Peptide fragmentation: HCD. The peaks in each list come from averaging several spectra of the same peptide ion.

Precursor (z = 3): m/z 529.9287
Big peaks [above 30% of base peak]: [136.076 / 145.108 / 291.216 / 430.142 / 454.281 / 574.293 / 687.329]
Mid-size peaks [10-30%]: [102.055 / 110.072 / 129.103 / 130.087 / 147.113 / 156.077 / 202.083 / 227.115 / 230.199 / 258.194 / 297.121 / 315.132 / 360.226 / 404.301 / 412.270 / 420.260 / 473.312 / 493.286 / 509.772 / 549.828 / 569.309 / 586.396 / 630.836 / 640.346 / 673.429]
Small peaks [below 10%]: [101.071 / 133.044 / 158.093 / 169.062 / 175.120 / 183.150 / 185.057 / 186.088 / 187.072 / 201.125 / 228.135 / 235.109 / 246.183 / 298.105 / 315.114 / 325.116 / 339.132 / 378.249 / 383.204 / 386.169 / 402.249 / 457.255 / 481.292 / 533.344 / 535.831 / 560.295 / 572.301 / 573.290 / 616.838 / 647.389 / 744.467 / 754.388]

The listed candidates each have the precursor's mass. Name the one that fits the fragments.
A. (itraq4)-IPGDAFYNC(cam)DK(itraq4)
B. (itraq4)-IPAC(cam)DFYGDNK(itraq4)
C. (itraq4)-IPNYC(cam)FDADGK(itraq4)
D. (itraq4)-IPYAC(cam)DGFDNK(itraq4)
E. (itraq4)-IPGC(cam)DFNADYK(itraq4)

E fits best. The number of matched b and y ions is 3 for A, 2 for B, 2 for C, 2 for D and 9 for E.

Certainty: 99%
Peak labels: 133.044 immonium C(cam) | 136.076 immonium Y | 145.108 intact tag | 230.199 a1 | 258.194 b1 | 291.216 y1 | 315.114 int PGC(cam) | 412.270 b3 | 430.142 int PGC(cam)D | 454.281 y2 | 569.309 y3 | 572.301 b4 | 640.346 y4 | 687.329 b5 | 754.388 y5